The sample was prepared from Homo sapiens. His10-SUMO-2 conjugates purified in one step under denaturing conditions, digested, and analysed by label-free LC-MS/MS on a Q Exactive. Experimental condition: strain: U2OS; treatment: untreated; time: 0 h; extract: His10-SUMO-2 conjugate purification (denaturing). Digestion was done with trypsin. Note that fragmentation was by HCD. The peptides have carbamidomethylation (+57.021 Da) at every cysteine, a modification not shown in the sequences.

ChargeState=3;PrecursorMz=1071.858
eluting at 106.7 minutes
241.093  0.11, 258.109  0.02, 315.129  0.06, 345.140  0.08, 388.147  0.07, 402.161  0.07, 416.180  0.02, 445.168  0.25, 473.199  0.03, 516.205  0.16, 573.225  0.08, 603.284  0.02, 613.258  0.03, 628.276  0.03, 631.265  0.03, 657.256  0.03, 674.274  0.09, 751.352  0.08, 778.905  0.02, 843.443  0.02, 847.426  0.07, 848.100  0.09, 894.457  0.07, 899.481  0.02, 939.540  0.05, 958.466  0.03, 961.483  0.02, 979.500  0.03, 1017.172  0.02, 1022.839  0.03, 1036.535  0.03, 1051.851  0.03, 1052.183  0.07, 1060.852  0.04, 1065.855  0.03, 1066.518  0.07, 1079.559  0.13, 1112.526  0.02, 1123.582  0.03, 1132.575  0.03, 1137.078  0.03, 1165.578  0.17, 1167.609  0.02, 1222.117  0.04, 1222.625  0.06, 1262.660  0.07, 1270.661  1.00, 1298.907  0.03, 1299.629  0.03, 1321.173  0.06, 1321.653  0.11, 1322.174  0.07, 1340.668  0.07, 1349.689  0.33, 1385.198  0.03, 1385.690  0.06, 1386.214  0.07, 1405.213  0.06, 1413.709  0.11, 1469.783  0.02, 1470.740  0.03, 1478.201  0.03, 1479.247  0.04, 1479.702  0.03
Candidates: {"[+43.0058]-SQEGAGTPLGDSLCIQGGESLLEAQPRPFR": "90%"}
Cleavages seen: 12 of 29; Taxon: Homo sapiens; Order not shown by the fragments: S1-E3, S12-L13, I15-Q16, G17-R30
Assigned peaks: y14(2+) at 778.905 | y16(2+) at 899.481 | y17(2+) at 979.500 | y19(2+) at 1079.559 | y20(2+) at 1137.078 | y21(2+) at 1165.578 | y22(2+) at 1222.117 | y23(2+) at 1270.661 | y24(2+) at 1321.173 | y25(2+) at 1349.689 | y26(2+) at 1385.198 | y27(2+) at 1413.709 | b3 at 388.147 | b4 at 445.168 | b5 at 516.205 | b6 at 573.225 | b7 at 674.274 | y25-H2O(2+) at 1340.668 | y27-NH3(2+) at 1405.213 | b2-H2O at 241.093 | b7-NH3 at 657.256 | p-H2O(3+) at 1065.855 | int. QE at 258.109 | int. QEG at 315.129 | y22(2+) 13C at 1222.625 | y26(2+) 13C at 1385.690